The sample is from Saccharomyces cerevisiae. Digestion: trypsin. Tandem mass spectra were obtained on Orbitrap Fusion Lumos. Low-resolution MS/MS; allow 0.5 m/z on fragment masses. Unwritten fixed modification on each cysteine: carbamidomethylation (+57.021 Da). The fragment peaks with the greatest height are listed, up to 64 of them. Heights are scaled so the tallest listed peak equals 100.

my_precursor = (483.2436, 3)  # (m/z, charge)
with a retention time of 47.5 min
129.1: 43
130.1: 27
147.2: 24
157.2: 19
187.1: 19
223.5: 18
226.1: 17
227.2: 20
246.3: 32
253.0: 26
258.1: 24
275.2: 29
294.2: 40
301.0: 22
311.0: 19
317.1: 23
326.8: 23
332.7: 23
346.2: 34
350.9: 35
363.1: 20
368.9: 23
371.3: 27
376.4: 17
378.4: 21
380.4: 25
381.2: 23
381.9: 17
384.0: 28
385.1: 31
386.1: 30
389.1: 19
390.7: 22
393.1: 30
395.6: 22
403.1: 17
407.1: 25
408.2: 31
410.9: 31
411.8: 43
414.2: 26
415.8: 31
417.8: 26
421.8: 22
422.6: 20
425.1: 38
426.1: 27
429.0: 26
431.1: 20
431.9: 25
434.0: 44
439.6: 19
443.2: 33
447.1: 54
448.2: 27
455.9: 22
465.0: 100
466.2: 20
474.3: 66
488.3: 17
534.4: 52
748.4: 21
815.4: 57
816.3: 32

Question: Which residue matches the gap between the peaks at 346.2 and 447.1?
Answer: A gap of 100.9 fits threonine (T), residue mass 101.0.

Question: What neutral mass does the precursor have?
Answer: Neutral mass: 1446.709 Da; formula: (m/z − 1.00728) × 3.

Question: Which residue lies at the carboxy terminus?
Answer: K, lysine.

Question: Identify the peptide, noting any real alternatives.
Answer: TRDTPEDVSTAGAK, near certain, 99%

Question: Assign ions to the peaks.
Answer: 147.2 (y1); 275.2 (y3); 346.2 (y4); 447.1 (y5); 534.4 (y6); 317.1 (y7 2+); 748.4 (y8); 439.6 (y9 2+); 187.1 (b3 2+); 474.3 (b4); 350.9 (b6 2+); 815.4 (b7); 408.2 (b7 2+); 129.1 (y1-H2O); 258.1 (b2 or y3-NH3); 816.3 (b7 isotope)

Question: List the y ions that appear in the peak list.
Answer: y1, y3, y4, y5, y6, y7, y8 and y9.

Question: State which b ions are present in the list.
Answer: b3, b4, b6 and b7.